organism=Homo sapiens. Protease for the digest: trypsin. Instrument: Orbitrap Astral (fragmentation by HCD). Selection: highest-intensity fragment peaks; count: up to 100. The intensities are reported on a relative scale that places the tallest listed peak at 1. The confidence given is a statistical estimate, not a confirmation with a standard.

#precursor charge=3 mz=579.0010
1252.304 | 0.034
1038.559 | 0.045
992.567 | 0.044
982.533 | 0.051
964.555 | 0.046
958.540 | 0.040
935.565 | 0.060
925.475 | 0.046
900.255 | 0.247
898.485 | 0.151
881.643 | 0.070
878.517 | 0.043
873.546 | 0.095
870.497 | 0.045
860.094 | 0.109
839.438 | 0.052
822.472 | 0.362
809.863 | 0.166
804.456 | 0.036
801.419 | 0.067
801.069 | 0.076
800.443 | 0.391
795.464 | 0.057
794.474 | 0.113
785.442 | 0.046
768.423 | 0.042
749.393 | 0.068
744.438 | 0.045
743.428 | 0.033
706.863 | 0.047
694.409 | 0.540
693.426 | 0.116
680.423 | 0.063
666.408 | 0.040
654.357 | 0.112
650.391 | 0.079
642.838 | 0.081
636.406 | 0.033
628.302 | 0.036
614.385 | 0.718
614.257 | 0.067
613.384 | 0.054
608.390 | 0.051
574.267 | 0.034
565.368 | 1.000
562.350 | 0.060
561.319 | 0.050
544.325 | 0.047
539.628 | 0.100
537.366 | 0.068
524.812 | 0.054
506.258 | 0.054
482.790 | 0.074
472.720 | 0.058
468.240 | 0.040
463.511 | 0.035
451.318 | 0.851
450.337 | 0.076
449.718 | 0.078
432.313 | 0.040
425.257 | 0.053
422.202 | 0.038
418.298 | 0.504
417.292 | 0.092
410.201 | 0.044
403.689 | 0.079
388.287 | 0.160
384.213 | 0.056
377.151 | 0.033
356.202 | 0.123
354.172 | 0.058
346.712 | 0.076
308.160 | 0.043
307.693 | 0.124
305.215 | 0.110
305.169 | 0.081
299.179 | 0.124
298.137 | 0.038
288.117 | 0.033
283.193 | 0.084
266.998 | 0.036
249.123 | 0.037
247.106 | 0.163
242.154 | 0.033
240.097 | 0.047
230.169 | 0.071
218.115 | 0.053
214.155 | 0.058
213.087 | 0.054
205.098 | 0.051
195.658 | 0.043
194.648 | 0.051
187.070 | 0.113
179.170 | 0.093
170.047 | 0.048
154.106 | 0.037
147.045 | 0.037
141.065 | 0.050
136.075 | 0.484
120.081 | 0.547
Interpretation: [TMTpro]-LFEQLGEYK[TMTpro] (0.99)
Modifications: a TMTpro tag on the N-terminus and a TMTpro tag on K9 | Elemental formula: C69[13C]14H129N13[15N]4O22 | Explained intensity: 54% | Backbone bonds with an ion: 8 of 8 | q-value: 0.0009 | Measured neutral mass: 1733.981 Da | Order taken from the database: none
Peak labels: 451.318 (y1), 614.385 (y2), 307.693 (y2 2+), 743.428 (y3), 800.443 (y4), 418.298 (b1), 565.368 (b2), 694.409 (b3), 822.472 (b4), 935.565 (b5), 992.567 (b6), 299.179 (y2-NH3 2+), 804.456 (b4-H2O), 537.366 (a2), 666.408 (a3), 794.474 (a4), 187.070 (internal GE), 120.081 (imm(F)), 136.075 (imm(Y)), 305.215 (intact tag)